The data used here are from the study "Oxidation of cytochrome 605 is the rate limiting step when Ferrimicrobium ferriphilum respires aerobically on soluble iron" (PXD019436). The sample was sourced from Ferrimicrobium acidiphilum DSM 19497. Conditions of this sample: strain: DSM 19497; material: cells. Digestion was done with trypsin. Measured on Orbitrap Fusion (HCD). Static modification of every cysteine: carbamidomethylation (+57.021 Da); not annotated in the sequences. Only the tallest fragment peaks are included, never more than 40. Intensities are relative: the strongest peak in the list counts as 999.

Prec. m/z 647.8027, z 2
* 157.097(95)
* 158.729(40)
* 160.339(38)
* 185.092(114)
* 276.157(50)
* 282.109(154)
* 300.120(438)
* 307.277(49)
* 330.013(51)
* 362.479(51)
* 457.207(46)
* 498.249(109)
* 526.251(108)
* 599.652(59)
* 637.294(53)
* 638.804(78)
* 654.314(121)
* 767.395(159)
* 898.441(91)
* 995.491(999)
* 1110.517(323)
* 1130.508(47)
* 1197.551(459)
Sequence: PSDPMIQSYEK - confident
Mods: none | Formula: C56H87N13O20S | Mass error: -0.2 ppm | Matched intensity: 88% | Cleavages seen: 8 of 10 | Protein: Uncharacterized protein (FEAC_18960, A0A0D8FVY4) | Location: 636-646 | Precursor neutral mass: 1293.591 Da | Peptide ends: one end was not made by the enzyme | Residues whose order the peaks leave open: S8-Y9, E10-K11
Peak assignments:
* 157.097(95) = a2
* 158.729(40) = none
* 160.339(38) = none
* 185.092(114) = b2
* 276.157(50) = y2
* 282.109(154) = b3-H2O
* 300.120(438) = b3
* 307.277(49) = none
* 330.013(51) = none
* 362.479(51) = none
* 457.207(46) = none
* 498.249(109) = y8²⁺
* 526.251(108) = y4
* 599.652(59) = none
* 637.294(53) = none
* 638.804(78) = p-H2O²⁺
* 654.314(121) = y5
* 767.395(159) = y6
* 898.441(91) = y7
* 995.491(999) = y8
* 1110.517(323) = y9
* 1130.508(47) = none
* 1197.551(459) = y10